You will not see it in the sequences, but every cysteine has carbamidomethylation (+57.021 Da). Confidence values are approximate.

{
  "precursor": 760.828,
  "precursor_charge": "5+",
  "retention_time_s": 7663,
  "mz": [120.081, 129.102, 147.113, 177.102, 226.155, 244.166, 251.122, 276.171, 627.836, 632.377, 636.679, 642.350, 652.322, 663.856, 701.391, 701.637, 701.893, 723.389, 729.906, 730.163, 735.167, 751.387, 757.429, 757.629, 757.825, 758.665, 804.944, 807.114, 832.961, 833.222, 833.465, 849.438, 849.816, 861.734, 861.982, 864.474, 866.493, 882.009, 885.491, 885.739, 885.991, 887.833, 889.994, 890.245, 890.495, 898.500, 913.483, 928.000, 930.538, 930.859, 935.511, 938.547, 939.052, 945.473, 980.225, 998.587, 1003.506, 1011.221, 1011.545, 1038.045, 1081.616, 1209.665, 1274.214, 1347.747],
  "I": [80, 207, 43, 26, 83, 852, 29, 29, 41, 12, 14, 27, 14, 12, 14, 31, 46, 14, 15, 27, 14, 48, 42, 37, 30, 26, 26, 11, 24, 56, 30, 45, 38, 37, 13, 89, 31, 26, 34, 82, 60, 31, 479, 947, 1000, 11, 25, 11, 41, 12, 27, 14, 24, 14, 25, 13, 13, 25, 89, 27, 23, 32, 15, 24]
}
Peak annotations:
  147.113 y1+
  244.166 y2+
  998.587 y9+
  632.377 y11++
  882.009 y15++
  938.547 y16++
  887.833 y24+++
  930.538 y25+++
  652.322 b6+
  751.387 b7+
  864.474 b8+
  1011.545 b9+
  627.836 b11++
  849.438 b16++
  913.483 b17++
  642.350 b18+++
  129.102 y1-H2O+
  226.155 y2-H2O+
  757.429 parent-NH3^5
  120.081 immonium F
  757.629 parent-NH3^5 13C
  757.825 parent-NH3^5 13C2
  939.052 y16++ 13C
Sequence: SRGFGFVLFKDAASVDKVLELKEHKLDGKLIDPK (strong, 90%)
Molecular formula: C175H283N45O49
Calculated monoisotopic mass: 3799.1036 Da
Matched intensity: 36%
Cleavages seen: 14 of 33
Protein: Heterogeneous nuclear ribonucleoprotein D-like (HNRNPDL, O14979)
Location: 188-221
Organism: Homo sapiens
Precursor neutral mass: 3799.104 Da

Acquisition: The sample was taken from Homo sapiens. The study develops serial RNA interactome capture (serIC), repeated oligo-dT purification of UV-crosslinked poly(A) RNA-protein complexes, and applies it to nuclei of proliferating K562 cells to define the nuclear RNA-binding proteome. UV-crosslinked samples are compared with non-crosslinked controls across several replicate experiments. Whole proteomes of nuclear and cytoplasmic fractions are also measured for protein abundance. Sample conditions: strain: K562; material: nuclear fraction; extract: total protein; method: nanoLC-MS/MS Q Exactive Plus, data-dependent; fraction: unfractionated. Digest: trypsin. Acquired with HCD fragmentation.